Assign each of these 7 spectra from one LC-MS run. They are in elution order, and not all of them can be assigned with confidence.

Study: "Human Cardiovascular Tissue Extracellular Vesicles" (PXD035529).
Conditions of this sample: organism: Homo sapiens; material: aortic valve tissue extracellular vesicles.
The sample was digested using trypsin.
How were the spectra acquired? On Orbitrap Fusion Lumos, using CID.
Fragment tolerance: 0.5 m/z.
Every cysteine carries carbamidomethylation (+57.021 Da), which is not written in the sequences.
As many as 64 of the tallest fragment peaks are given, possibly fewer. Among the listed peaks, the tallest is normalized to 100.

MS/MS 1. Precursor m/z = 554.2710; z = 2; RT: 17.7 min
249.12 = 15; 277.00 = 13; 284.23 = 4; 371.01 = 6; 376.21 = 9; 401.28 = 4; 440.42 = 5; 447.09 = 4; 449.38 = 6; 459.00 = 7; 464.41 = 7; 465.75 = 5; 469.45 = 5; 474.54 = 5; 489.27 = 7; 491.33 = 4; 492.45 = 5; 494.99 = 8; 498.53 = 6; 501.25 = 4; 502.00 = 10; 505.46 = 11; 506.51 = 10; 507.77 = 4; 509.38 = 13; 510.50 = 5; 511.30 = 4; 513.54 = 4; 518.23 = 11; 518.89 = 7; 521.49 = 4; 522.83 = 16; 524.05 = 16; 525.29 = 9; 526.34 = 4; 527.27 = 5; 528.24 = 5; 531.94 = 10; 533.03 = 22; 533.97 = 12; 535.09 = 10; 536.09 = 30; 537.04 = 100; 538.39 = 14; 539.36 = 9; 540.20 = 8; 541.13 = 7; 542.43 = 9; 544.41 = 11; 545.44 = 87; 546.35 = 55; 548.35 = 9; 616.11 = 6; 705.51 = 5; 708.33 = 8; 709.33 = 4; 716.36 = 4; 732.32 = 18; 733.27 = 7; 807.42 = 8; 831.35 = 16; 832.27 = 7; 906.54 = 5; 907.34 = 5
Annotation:
mz,ion
249.12,a2
277.00,b2
376.21,b3
489.27,y4
545.44,precursor-H2O++
716.36,b6-NH3
732.32,y6
831.35,y7
832.27,y7 isotope
Rank 1: M[Dioxidation]LVNENEVK
ID confidence: 0.45

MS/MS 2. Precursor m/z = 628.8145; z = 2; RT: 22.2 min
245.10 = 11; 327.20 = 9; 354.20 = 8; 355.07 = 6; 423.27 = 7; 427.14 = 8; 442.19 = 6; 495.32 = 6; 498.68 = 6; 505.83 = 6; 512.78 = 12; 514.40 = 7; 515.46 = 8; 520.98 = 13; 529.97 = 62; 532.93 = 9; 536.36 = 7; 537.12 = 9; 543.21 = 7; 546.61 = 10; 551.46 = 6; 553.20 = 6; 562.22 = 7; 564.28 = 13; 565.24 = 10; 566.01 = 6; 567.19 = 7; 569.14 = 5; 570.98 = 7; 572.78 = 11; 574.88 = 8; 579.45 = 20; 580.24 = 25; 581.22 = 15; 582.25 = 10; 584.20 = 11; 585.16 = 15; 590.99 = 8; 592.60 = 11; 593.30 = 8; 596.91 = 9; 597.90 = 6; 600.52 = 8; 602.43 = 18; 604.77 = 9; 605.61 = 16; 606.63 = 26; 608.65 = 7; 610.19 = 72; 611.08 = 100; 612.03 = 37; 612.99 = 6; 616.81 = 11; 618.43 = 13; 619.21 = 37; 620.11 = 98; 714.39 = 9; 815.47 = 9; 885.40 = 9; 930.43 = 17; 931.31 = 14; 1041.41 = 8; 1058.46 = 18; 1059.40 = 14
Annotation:
mz,ion
327.20,b3
423.27,y3
442.19,b4
529.97,y8++
543.21,b5
551.46,y4
579.45,y9++
620.11,precursor-H2O++
714.39,y5
815.47,y6
930.43,y7
1041.41,y8-NH3
1058.46,y8
1059.40,y8 isotope
Rank 1: VVQDTYQIM[Dioxidation]K
ID confidence: 0.90

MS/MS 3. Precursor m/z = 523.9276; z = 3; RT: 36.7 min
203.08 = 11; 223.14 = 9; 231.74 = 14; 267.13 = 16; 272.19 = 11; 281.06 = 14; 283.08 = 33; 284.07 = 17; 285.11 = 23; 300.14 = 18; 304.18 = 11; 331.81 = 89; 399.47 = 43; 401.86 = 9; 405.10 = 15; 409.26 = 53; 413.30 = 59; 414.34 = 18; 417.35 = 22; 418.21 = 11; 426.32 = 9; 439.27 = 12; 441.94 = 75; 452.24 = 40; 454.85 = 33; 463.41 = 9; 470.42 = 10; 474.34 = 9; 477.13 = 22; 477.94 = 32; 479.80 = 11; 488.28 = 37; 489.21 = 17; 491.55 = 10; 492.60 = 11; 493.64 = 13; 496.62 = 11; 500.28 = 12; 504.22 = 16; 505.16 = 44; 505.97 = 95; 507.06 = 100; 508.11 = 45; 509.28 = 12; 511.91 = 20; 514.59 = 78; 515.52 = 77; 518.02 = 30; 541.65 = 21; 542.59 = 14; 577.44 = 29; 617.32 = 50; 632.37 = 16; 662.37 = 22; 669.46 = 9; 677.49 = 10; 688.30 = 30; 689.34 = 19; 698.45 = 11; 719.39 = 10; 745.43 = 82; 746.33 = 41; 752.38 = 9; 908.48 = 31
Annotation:
mz,ion
331.81,b5++
399.47,b9+++
413.30,b6++
454.85,y7++
477.13,b7++
488.28,y4
505.16,y8++
518.02,precursor-H2O+++
541.65,b8++
617.32,y5
662.37,b5
745.43,y6
746.33,y6 isotope
908.48,y7
Rank 1: WDKMTM[Dioxidation]KELIDK
ID confidence: 0.40

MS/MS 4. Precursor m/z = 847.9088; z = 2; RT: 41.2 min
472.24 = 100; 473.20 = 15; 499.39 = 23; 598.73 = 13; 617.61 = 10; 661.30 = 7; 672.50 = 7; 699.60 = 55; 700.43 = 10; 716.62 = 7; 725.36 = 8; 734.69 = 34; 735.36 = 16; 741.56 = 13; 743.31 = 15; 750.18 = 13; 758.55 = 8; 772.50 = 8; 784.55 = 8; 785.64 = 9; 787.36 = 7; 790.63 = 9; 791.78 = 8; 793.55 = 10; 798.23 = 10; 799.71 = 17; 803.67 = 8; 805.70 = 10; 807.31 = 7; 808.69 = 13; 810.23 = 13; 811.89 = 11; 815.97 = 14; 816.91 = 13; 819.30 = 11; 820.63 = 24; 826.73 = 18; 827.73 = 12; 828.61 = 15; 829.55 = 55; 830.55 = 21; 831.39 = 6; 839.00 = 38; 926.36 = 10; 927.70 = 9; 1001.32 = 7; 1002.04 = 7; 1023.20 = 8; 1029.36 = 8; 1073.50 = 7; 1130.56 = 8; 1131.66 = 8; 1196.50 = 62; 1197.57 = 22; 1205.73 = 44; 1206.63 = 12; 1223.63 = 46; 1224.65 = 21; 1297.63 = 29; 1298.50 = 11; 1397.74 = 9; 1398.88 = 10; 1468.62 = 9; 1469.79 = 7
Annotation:
mz,ion
499.39,b5
598.73,y11++
725.36,b7-H2O
734.69,y14++
743.31,b7
839.00,precursor-H2O++
1130.56,b11
1196.50,y11
1197.57,y11 isotope
1297.63,y12
1298.50,y12 isotope
Rank 1: NLGLTPM[Oxidation]DQGSLM[Dioxidation]AAK
ID confidence: 0.35

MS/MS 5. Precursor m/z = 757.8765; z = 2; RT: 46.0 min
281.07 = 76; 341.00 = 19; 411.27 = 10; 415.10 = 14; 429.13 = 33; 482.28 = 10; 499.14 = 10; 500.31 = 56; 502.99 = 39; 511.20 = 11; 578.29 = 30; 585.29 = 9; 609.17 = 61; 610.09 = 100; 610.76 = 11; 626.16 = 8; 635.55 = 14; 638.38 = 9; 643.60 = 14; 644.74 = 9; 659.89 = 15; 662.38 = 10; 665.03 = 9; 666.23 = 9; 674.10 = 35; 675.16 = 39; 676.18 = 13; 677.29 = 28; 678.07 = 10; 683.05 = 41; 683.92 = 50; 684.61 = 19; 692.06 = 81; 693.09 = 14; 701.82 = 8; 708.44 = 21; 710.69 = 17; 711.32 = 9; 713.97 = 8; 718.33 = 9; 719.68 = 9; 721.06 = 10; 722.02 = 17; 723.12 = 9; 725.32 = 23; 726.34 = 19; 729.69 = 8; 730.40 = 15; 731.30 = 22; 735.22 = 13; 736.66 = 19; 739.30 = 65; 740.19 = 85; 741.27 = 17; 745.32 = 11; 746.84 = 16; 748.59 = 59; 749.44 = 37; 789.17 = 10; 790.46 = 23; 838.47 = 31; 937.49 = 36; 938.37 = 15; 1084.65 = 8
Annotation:
mz,ion
578.29,y5 or b6
677.29,b7
692.06,b13++
725.32,y6
748.59,precursor-H2O++
790.46,b8
838.47,y7
937.49,y8
938.37,y8 isotope
1084.65,b10
Rank 1: HNPTGAVLFM[Oxidation]GQIN
ID confidence: 0.99

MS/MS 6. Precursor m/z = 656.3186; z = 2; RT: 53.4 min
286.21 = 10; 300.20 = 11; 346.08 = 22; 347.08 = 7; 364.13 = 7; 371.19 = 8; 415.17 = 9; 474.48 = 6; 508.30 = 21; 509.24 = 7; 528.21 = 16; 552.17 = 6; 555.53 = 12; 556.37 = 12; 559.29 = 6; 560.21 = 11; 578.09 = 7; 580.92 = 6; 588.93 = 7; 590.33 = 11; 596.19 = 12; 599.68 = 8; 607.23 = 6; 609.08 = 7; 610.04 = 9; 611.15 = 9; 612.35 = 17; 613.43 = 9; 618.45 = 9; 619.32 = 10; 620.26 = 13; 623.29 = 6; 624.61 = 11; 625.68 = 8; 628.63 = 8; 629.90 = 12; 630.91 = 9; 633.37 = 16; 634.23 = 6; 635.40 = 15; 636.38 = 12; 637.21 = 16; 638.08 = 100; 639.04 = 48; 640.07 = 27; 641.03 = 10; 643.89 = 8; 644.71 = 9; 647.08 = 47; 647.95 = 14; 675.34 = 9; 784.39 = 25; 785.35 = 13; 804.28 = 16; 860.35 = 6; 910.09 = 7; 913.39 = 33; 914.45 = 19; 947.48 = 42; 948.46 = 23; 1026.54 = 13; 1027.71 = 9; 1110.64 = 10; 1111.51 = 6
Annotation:
mz,ion
286.21,b3
371.19,a4
508.30,y4
509.24,y4 isotope
528.21,b5
619.32,y5-H2O
620.26,y5-NH3
637.21,y5
647.08,precursor-H2O++
675.34,b6
784.39,y6
785.35,y6 isotope
804.28,b7
913.39,y7
914.45,y7 isotope
1026.54,y8
1027.71,y8 isotope
Rank 1: VGEIEFEGLM[Dioxidation]R
ID confidence: 0.85

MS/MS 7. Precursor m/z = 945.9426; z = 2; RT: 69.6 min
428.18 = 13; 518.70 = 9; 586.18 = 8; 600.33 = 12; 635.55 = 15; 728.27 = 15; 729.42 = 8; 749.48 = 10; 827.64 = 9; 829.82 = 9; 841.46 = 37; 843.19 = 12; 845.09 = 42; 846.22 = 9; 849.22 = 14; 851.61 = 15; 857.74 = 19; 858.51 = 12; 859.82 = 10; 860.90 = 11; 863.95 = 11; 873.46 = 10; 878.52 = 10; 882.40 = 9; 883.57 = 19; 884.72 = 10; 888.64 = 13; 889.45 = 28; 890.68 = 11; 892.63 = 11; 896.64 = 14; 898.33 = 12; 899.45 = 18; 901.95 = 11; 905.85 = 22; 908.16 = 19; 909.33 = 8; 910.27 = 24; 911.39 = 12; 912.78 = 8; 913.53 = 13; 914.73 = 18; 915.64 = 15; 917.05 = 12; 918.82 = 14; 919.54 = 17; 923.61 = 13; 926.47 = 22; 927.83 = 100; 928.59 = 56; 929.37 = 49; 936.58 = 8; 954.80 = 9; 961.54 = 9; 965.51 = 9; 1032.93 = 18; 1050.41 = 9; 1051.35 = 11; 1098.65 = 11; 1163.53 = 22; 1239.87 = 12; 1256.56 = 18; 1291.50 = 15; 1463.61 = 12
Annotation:
mz,ion
428.18,y4
600.33,y6
728.27,y7
729.42,y7 isotope
841.46,y8
908.16,b9
909.33,b9 isotope
1050.41,b11
1098.65,y11
1163.53,b12
1256.56,y13
1291.50,b13
1463.61,b15
Rank 1: GTEFAESADAALQGDPALQ
ID confidence: 0.85